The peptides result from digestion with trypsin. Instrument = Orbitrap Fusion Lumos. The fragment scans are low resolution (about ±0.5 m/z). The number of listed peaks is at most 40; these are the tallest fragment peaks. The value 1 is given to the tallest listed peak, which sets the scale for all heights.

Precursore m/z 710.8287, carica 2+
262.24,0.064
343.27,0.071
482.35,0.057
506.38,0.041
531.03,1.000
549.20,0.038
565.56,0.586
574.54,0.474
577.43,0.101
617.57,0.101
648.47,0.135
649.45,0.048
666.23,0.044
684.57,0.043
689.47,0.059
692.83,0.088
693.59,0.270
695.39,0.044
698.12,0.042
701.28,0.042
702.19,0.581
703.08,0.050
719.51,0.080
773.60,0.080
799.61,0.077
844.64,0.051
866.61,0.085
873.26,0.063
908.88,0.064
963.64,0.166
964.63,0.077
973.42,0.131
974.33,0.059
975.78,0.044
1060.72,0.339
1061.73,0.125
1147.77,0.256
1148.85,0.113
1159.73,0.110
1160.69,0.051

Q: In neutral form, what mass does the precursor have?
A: A neutral mass of 1419.643 Da follows from (m/z − 1.00728) × 2.

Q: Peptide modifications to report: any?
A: The answer is no.

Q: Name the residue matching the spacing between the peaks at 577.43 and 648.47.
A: Observed 71.04, residue mass 71.04, matched to alanine (A).

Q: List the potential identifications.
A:
* WSSPPFAAAEDSR 99%

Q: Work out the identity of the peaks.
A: y2+ at 262.24; b3-H2O+ at 343.27; y9++ at 482.35; y4+ at 506.38; y10++ at 531.03; y11-H2O++ at 565.56; y11++ at 574.54; y5+ at 577.43; y6+ at 648.47; y6+ 13C at 649.45; b6-H2O+ at 684.57; p-H2O++ at 702.19; y7+ at 719.51; b7+ at 773.60; b8+ at 844.64; y8+ at 866.61; y9+ at 963.64; y9+ 13C at 964.63; y10+ at 1060.72; y10+ 13C at 1061.73; y11+ at 1147.77; y11+ 13C at 1148.85; b11+ at 1159.73; b11+ 13C at 1160.69

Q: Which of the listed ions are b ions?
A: b7, b8 and b11.

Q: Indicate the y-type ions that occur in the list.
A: y2, y4, y5, y6, y7, y8, y9, y10 and y11.

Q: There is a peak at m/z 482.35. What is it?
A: It is y9++ at m/z 482.35: the last 9 residues (PFAAAEDSR), charge 2+.